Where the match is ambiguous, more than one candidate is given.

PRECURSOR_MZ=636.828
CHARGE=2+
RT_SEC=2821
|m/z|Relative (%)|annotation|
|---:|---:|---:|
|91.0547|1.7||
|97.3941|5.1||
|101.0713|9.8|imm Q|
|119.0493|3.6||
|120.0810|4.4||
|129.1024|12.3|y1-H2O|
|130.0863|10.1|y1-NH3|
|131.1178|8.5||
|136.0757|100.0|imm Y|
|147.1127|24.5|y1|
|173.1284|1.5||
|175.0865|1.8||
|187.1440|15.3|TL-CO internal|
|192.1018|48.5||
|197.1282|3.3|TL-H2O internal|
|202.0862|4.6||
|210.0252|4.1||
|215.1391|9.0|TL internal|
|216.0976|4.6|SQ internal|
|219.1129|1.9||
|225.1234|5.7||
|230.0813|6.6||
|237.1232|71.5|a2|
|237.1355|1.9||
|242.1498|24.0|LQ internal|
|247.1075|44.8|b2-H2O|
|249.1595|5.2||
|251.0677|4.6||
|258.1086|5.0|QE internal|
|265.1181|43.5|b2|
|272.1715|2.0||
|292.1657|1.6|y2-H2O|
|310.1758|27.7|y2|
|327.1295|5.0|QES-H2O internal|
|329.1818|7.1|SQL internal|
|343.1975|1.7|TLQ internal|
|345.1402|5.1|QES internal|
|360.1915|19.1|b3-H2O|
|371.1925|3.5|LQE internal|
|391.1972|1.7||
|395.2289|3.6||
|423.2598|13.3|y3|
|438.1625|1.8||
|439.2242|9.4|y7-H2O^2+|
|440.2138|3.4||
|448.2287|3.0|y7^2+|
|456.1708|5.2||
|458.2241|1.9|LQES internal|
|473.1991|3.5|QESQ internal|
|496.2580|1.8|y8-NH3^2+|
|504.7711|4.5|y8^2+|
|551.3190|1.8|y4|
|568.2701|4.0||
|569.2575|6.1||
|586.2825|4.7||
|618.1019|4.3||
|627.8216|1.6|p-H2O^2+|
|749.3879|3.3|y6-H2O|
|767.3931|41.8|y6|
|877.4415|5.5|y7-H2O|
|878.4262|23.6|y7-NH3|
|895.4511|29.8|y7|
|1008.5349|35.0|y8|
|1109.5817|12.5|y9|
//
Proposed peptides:
1. YTLQESQLYK (99%)
Formula: C58H89N13O19
Intensity explained: 81%
Bond coverage: 8 of 9
Organism: Porites lobata
Residues whose order the peaks leave open: E5-S6

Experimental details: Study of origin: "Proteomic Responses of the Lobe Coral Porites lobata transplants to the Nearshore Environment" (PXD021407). The biological source of the sample is Porites lobata. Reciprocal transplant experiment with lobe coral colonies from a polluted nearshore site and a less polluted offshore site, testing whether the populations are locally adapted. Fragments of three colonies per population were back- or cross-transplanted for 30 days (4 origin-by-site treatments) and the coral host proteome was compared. Proteolysis was carried out with trypsin. MS2 spectra: HCD, acquired on Q Exactive.